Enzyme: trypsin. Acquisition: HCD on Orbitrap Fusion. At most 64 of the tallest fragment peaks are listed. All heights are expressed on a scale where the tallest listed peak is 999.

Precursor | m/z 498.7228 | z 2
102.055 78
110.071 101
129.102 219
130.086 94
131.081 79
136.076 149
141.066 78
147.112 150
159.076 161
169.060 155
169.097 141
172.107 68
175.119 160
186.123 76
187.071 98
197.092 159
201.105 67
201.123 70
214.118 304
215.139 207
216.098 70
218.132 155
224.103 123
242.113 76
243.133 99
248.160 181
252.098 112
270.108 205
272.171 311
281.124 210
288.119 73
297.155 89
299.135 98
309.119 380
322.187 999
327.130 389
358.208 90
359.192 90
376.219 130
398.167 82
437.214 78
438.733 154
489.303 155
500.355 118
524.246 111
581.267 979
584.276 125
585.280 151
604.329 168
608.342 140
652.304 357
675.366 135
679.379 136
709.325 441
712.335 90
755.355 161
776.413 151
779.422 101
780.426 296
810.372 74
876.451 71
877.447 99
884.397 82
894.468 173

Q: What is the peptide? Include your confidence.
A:
1. EGTGAGSDFR [99%]

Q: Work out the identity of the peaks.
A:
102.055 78 a1
110.071 101 ?
129.102 219 ?
130.086 94 ?
131.081 79 ?
136.076 149 ?
141.066 78 ?
147.112 150 ?
159.076 161 a2
169.060 155 b2-H2O
169.097 141 ?
172.107 68 ?
175.119 160 y1
186.123 76 ?
187.071 98 b2
197.092 159 ?
201.105 67 ?
201.123 70 ?
214.118 304 ?
215.139 207 ?
216.098 70 int. GTG
218.132 155 ?
224.103 123 ?
242.113 76 ?
243.133 99 ?
248.160 181 ?
252.098 112 ?
270.108 205 b3-H2O
272.171 311 ?
281.124 210 ?
288.119 73 b3
297.155 89 ?
299.135 98 ?
309.119 380 ?
322.187 999 y2
327.130 389 b4-H2O
358.208 90 ?
359.192 90 ?
376.219 130 ?
398.167 82 b5-H2O
437.214 78 y3
438.733 154 ?
489.303 155 ?
500.355 118 ?
524.246 111 y4
581.267 979 y5
584.276 125 ?
585.280 151 ?
604.329 168 ?
608.342 140 ?
652.304 357 y6
675.366 135 ?
679.379 136 ?
709.325 441 y7
712.335 90 ?
755.355 161 ?
776.413 151 ?
779.422 101 ?
780.426 296 ?
810.372 74 y8
876.451 71 ?
877.447 99 ?
884.397 82 ?
894.468 173 ?

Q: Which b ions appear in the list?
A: b2 and b3.